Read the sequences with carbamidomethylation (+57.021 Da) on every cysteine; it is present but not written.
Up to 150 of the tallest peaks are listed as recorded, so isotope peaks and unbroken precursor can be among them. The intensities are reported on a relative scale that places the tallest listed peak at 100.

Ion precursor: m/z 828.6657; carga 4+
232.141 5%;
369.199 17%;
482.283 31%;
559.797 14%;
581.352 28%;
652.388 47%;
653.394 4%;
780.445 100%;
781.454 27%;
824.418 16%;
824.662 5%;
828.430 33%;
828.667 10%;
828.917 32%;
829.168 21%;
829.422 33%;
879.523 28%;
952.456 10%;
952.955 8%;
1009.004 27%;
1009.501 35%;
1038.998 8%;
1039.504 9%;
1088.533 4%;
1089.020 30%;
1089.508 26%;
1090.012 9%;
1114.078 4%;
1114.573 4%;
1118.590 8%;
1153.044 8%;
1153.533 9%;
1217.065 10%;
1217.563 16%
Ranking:
#1 EIAEHALTATVVASEHEDLCQQVQAVLHGR (confidence 90%)
Modifications: only the fixed ones
Molecular formula: C140H227N43O48S
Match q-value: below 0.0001
Protein: Glycerol-3-phosphate dehydrogenase [NAD(P)+] (gpsA, Q88FC9)
Precursor neutral mass: 3310.634 Da
Order not shown by the fragments: E1-V11, A13-D18, G29-R30
Peak assignments: y2 (232.141), y3 (369.199), y4 (482.283), b11-H2O 2+ (559.797), y5 (581.352), y6 (652.388), y6 iso1 (653.394), y7 (780.445), y7 iso1 (781.454), precursor-NH3 4+ (824.418), precursor-NH3 4+ iso1 (824.662), precursor 4+ (828.667), precursor 4+ iso1 (828.917), precursor 4+ iso2 (829.168), precursor 4+ iso3 (829.422), y8 (879.523), b18 2+ (952.456), b18 2+ iso1 (952.955), b19 2+ (1009.004), b19 2+ iso1 (1009.501), y18 2+ (1038.998), y18 2+ iso1 (1039.504), y19 2+ (1088.533), b20 2+ (1089.020), b11-H2O (1118.590), b21 2+ (1153.044), b22 2+ (1217.065), b22 2+ iso1 (1217.563)

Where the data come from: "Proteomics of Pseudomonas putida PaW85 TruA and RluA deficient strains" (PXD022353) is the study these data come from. The biological material was derived from Pseudomonas putida KT2440. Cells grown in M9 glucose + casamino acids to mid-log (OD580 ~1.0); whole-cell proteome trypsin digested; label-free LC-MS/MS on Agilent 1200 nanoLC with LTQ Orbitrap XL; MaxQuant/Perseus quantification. Experimental condition: strain: PaW85 (KT2440 isogenic); material: whole cells; genotype: rluA deletion; medium: M9 glucose + casamino acids; time: mid-log phase. Proteolysis: trypsin. The data come from LTQ Orbitrap XL.